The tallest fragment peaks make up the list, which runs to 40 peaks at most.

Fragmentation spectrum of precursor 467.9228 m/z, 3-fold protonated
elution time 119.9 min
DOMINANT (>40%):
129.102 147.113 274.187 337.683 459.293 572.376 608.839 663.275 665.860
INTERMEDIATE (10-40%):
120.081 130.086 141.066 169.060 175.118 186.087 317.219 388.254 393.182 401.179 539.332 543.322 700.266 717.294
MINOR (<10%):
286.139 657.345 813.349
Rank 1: ANMDREILAAGLK
Reliability: 99%
Formula: C59H104N18O19S | Theoretical neutral mass: 1400.7446 Da | Mass error: +1.4 ppm | Bonds covered: 9 of 12 | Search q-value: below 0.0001 | Protein match: Glutamate synthase [NADPH] large chain (gltB, Q88CV4) | Location: 104-116 | Taxon: Pseudomonas putida | Observed mass: 1400.747 Da | Stretches of unproven order: D4-E6, G11-L12
Identified fragments: 608.839 y11++, 459.293 y5+, 129.102 y1-H2O+, 147.113 y1+, 572.376 y6+, 665.860 y12++, 186.087 b2+, 388.254 y4+, 169.060 b2-NH3+, 317.219 y3+, 543.322 y10++, 130.086 y1-NH3+, 700.266 b6-NH3+, 717.294 b6+, 401.179 int DRE, 813.349 b7-NH3+, 657.345 y12-NH3++

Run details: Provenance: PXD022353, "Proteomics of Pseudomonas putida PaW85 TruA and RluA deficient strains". The sample analysed here came from Pseudomonas putida KT2440. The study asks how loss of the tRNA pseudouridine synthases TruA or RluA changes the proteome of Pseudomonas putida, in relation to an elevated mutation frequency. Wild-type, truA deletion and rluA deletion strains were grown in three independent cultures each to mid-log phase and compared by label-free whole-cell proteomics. The sample: strain: PaW85 (KT2440 isogenic); material: whole cells; genotype: wild type; medium: M9 glucose + casamino acids; time: mid-log phase. Digestion was done with trypsin. The mass spectrometer was LTQ Orbitrap XL.